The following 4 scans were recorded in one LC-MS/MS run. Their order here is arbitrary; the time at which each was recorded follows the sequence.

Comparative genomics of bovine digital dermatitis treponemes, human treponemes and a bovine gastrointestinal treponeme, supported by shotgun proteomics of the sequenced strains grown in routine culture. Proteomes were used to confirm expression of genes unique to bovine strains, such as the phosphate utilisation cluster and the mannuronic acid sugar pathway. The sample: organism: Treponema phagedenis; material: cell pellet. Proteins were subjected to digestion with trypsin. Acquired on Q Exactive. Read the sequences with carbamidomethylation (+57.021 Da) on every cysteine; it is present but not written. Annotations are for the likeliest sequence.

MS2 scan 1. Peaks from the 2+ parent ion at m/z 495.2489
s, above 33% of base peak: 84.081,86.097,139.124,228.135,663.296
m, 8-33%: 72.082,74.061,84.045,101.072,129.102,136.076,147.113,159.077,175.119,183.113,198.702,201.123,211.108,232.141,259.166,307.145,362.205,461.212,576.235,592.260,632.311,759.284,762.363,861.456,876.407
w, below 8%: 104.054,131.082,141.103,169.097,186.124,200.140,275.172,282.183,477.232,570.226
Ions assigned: y1 147.113, y3 275.172, y4 362.205, y5 477.232, y6 592.260, y7 663.296, y8 762.363, y9 876.407, b2 228.135, y1-H2O 129.102, y2-NH3 201.123, b2-NH3 211.108, a2 200.140, Imm-V 72.082, Imm-K-NH3 84.081, Imm-L/I 86.097
Candidates: {"LNVADN(+0.98)SGAK": 0.99}
Recorded at 22.2 min

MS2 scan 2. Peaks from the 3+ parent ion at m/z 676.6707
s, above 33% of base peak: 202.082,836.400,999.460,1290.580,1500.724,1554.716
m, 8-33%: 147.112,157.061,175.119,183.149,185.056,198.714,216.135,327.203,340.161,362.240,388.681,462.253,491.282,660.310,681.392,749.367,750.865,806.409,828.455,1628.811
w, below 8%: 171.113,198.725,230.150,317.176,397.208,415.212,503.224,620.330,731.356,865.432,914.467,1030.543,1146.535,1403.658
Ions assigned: y1 147.112, y3 362.240, y4 491.282, y5 620.330, y6 749.367, y7 836.400, y8 999.460, y9 1146.535, y11 1290.580, y12 1403.658, y13 1500.724, y13^2+ 750.865, y14 1628.811, y15^2+ 865.432, b2 202.082, y6-H2O 731.356, y14-NH3^2+ 806.409, b2-NH3 185.056, int IG 171.113, int SK 216.135, int TK 230.150, int PTK 327.203
Candidates: {"SNPTKPIGSFYSEEESKK": 0.99}
Recorded at 30.9 min

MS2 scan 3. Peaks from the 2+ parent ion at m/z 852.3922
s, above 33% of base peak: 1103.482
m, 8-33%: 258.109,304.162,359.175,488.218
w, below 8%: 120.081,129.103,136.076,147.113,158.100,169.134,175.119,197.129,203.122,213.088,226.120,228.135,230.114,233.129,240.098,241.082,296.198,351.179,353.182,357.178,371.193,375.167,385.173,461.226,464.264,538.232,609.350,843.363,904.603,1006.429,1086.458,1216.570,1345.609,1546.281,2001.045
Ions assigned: y1 175.119, y2 304.162, y6 843.363, y7 1006.429, y8 1103.482, y9 1216.570, y10 1345.609, b3 359.175, b4 488.218, y8-NH3 1086.458, a2 203.122, int VQ 228.135, int QE-CO 230.114, int QE-H2O 240.098, int QE 258.109, int QEI-H2O 353.182, int VQE 357.178, int QEI 371.193, int PYN 375.167, int PYNY 538.232, Imm-F 120.081, Imm-Y 136.076
Candidates: {"MVQEIPYNYFDER": 0.99}
Recorded at 58.5 min

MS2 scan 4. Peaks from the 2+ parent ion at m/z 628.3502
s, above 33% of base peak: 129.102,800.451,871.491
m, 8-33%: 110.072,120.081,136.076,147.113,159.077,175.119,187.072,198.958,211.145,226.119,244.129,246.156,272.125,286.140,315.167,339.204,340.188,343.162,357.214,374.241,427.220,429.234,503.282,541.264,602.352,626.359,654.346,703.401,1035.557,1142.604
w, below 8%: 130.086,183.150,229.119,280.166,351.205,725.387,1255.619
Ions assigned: y1 147.113, y3 374.241, y4 503.282, y5 602.352, y6 703.401, y7 800.451, y8 871.491, y11 1142.604, b2 229.119, b3 286.140, b7 654.346, y1-H2O 129.102, y1-NH3 130.086, y3-NH3 357.214, int N(+0.98)GV 272.125, int VEN 343.162, int PTVE 427.220, int PTVEN 541.264
Candidates: {"LN(+0.98)GVAPTVENIK": 0.99}
Recorded at 41.6 min